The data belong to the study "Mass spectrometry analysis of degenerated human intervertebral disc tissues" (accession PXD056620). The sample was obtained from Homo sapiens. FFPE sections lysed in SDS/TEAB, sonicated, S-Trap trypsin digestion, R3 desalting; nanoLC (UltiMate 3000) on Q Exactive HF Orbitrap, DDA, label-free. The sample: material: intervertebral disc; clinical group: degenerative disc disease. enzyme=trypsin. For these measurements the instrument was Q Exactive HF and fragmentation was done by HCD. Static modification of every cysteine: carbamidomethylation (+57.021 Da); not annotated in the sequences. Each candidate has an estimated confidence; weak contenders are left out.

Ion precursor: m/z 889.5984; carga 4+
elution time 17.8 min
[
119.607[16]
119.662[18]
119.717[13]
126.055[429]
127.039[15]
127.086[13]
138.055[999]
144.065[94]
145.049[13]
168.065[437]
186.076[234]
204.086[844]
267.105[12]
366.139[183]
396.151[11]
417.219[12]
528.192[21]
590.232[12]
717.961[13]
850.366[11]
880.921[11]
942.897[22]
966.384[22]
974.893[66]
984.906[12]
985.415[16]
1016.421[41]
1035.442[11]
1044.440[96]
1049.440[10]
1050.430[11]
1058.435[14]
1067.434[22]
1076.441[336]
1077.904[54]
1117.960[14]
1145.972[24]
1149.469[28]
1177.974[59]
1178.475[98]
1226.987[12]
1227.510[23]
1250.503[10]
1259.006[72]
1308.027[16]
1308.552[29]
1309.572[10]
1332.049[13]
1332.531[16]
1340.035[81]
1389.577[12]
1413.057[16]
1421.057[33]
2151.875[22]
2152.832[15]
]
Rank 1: HEEGHM(ox)LN(HexNAc4Hex4Fuc1)CTCFGQGR
Conf.: 90%
Alternatives: none close
Modifications: oxidation on M6 and an N-glycan of composition HexNAc4Hex4Fuc1 on N8
Error: +0.1 ppm
Share of listed intensity explained: 78%
Backbone bonds with an ion: 6 of 15
Source protein: Fibronectin (FN1, P02751)
Position in protein: 535-550
Neutral mass: 3554.364 Da
Assigned peaks: 417.219 is y4 | 985.415 is y8 | 267.105 is b2 | 396.151 is b3 | 590.232 is b5 | 850.366 is b7 | 138.055 is oxonium HexNAc fragment | 144.065 is oxonium HexNAc fragment | 168.065 is oxonium HexNAc-2H2O | 186.076 is oxonium HexNAc-H2O | 204.086 is oxonium HexNAc | 366.139 is oxonium HexHexNAc | 528.192 is oxonium Hex2HexNAc | 717.961 is Y1^3 | 974.893 is Y0^2 | 1076.441 is Y1^2 | 1149.469 is Y1+Fuc^2 | 1177.974 is Y2^2 | 1259.006 is Y3^2 | 1340.035 is Y4^2 | 1421.057 is Y5^2 | 2151.875 is Y1 | 1178.475 is Y2^2 iso1